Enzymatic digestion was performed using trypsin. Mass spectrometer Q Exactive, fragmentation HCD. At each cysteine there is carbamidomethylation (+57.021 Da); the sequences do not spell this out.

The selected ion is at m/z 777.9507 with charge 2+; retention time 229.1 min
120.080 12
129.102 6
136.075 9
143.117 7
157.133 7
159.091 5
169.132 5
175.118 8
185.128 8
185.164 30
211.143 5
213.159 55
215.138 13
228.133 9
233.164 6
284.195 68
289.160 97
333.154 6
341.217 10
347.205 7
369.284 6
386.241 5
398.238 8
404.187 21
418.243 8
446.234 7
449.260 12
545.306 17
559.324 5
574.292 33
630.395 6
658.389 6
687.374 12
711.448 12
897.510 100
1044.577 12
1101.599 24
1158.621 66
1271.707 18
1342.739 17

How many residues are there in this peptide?
It contains 15 residues.

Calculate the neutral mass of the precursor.
1553.887 Da [(m/z − 1.00728) × 2].

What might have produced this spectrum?
VLALGGFPLIGIN(deam)NR (confidence 0.98)

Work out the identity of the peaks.
- 897.51: y8
- 289.16: y2
- 284.20: b3
- 1158.62: y11
- 213.16: b2
- 574.29: y5
- 185.16: a2
- 1101.60: y10
- 404.19: y3
- 1271.71: y12
- 1342.74: y13
- 120.08: immonium F
- 449.26: y8 2+
- 1044.58: y9
- 687.37: y6
- 228.13: internal LGG
- 185.13: internal LA
- 175.12: y1
- 157.13: internal LA-CO
- 658.39: b7
- 630.40: a7
- 211.14: internal PL

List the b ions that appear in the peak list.
b2, b3 and b7.